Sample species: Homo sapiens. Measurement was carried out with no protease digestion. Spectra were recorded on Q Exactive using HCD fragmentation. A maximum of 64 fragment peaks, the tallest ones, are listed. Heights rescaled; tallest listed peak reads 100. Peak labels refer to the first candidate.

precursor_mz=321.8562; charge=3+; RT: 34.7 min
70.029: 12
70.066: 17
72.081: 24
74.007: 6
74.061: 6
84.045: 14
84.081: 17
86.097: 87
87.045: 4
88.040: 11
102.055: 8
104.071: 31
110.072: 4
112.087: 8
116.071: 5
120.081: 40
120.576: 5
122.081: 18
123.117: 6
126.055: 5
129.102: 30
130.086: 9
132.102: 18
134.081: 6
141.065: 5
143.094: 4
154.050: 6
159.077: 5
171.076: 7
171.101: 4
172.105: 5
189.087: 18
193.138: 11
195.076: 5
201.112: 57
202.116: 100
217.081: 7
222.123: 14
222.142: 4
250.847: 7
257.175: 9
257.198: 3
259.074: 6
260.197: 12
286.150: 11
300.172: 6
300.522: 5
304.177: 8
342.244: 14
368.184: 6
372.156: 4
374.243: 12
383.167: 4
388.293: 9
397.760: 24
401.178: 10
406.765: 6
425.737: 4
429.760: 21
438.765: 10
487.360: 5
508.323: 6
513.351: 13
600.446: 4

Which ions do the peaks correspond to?
86.10: L/I immonium | 72.08: V immonium | 429.76: y7-H2O 2+ | 189.09: a2 | 132.10: y1 | 84.08: K-NH3 immonium | 342.24: y6-CH4SO 2+ | 84.05: E-H2O immonium | 260.20: y2 | 374.24: y6 2+ | 438.77: y7 2+ | 388.29: y3 | 102.06: E immonium | 217.08: b2 | 406.77: y7-CH4SO 2+ | 487.36: y4 | 300.52: parent-CH4SO 3+ | 600.45: y5

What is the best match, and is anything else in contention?
SEM[Oxidation]LVKKL
Chance of being right: 99%

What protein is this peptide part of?
Kinesin light chain 2 (KLC2, Q9H0B6), residues 557 to 564.